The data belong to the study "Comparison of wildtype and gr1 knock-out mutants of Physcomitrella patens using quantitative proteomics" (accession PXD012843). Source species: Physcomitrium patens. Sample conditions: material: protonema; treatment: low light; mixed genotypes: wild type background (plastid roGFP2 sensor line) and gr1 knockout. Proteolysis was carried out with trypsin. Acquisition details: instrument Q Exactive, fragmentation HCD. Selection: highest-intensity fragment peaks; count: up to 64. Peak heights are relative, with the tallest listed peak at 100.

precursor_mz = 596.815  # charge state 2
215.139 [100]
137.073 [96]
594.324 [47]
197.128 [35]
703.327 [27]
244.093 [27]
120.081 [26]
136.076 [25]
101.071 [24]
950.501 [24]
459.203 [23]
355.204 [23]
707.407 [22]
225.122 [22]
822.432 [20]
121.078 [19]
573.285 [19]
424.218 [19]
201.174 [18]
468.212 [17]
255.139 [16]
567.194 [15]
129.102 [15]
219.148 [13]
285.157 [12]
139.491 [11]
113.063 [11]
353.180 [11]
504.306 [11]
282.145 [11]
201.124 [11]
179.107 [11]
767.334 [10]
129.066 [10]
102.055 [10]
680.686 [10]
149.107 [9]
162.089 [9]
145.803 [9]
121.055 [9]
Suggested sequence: ELGADIGINYK - 99%
PTMs: none; Formula: C53H85N13O18; Matched intensity: 44%; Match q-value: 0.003; Taxon: Physcomitrium patens
Annotation: 424.22 -> y(3) | 594.32 -> y(5) | 707.41 -> y(6) | 822.43 -> y(7) | 950.50 -> y(9) | 129.10 -> y(1)-18 | 225.12 -> b(2)-18 | 282.15 -> b(3)-18 | 353.18 -> b(4)-18 | 468.21 -> b(5)-18 | 102.06 -> a(1) | 215.14 -> a(2) | 244.09 -> int. GAD | 285.16 -> int. GIN | 136.08 -> imm. Y